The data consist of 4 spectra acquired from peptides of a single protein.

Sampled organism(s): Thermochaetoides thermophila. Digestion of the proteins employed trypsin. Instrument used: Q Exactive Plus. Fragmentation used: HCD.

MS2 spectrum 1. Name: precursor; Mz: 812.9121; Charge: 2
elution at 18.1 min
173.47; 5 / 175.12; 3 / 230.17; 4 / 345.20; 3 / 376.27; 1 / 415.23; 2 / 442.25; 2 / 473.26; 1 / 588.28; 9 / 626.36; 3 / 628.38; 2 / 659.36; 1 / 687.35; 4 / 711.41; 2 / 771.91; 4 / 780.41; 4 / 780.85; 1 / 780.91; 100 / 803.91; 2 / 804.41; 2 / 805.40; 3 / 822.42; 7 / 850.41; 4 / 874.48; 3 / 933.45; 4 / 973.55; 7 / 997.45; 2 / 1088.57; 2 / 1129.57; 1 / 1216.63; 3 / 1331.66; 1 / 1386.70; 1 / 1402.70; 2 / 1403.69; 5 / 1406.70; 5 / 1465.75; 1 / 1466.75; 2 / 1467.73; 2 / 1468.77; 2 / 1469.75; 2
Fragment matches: 175.12 y1, 230.17 whole tag, 345.20 b1, 415.23 y4-NH3, 473.26 b2, 588.28 b3, 628.38 y6, 659.36 a4, 687.35 b4, 711.41 y7-CH4SO, 780.91 p-CH4SO^2, 803.91 p-H2O^2, 804.41 p-NH3^2, 822.42 a5, 850.41 b5, 874.48 y8-CH4SO, 933.45 b6-CH4SO, 973.55 y9-CH4SO, 997.45 b6, 1088.57 y10-CH4SO, 1129.57 b8-CH4SO, 1216.63 y11-CH4SO, 1386.70 b11-CH4SO
Likeliest peptide: (+229.16)-DQDVYM(+15.99)PVSGLR
Probability correct: 99%

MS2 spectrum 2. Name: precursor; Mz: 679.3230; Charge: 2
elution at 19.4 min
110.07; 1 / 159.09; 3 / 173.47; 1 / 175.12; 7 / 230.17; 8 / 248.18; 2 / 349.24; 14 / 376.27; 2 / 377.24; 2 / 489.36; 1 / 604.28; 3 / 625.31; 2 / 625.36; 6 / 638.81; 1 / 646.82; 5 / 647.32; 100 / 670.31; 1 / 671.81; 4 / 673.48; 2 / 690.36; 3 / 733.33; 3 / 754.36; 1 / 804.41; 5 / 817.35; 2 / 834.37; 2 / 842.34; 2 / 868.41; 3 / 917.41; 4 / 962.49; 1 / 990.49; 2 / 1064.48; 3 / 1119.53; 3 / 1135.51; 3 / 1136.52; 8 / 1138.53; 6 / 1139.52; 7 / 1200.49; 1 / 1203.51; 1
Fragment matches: 159.09 imm. W, 175.12 y1, 230.17 whole tag, 349.24 a1, 377.24 b1, 604.28 y4, 647.32 p-CH4SO^2, 670.31 p-H2O^2, 690.36 b4-CH4SO, 733.33 y5, 754.36 b4, 804.41 b5-CH4SO, 817.35 y6-NH3, 834.37 y6, 868.41 b5, 917.41 y7-CH4SO, 990.49 b6-CH4SO, 1119.53 b7-CH4SO
Likeliest peptide: (+229.16)-FM(+15.99)TENWER
Probability correct: 99%

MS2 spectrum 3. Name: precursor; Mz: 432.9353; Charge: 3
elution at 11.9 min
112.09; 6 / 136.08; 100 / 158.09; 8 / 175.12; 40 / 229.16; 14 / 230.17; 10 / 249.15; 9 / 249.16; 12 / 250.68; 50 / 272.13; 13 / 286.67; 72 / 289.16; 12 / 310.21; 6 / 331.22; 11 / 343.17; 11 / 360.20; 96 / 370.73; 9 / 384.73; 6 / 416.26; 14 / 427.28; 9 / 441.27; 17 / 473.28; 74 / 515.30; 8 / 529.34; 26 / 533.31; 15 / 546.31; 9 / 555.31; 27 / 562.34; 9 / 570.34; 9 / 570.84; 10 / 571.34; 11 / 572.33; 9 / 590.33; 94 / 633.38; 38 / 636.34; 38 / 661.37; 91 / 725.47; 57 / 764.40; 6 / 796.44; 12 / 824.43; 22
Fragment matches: 112.09 imm. R-NH3, 158.09 y1-NH3, 175.12 y1, 229.16 b2^2, 230.17 whole tag, 286.67 b3^2, 310.21 PVL internal, 384.73 b5^2, 416.26 y3, 441.27 b6^2, 529.34 y4, 555.31 b3-NH3, 725.47 y6
Likeliest peptide: (+229.16)-ARDPVLIQR
Probability correct: 99%

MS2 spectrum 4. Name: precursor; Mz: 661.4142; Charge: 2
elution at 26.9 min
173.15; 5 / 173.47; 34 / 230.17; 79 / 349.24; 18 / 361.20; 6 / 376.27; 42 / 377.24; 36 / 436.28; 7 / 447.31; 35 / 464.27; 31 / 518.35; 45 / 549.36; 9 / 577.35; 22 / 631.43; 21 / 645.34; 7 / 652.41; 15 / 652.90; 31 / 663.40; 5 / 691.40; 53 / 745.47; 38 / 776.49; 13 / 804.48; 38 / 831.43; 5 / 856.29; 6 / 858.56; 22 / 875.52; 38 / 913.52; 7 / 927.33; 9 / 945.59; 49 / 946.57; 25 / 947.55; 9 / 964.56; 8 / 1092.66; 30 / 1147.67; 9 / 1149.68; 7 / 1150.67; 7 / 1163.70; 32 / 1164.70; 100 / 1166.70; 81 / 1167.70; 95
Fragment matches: 230.17 whole tag, 349.24 a1, 376.27 y1, 377.24 b1, 436.28 a2, 447.31 y2, 464.27 b2, 518.35 y3, 549.36 a3, 577.35 b3, 631.43 y4, 652.41 p-H2O^2, 652.90 p-NH3^2, 663.40 a4, 691.40 b4, 745.47 y5, 776.49 a5, 804.48 b5, 858.56 y6, 875.52 b6, 945.59 y7
Likeliest peptide: (+229.16)-FSLNLAAK(+229.16)
Probability correct: 99%

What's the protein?
Aminopeptidase (CTHT_0067310, G0SGR7, Chaetomium thermophilum).

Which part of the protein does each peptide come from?
FSLNLAAK (252-259), ARDPVLIQR (755-763), DQDVYMPVSGLR (775-786), FMTENWER (798-805).

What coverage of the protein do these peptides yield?
Covered: 37 of 885 residues = 4%.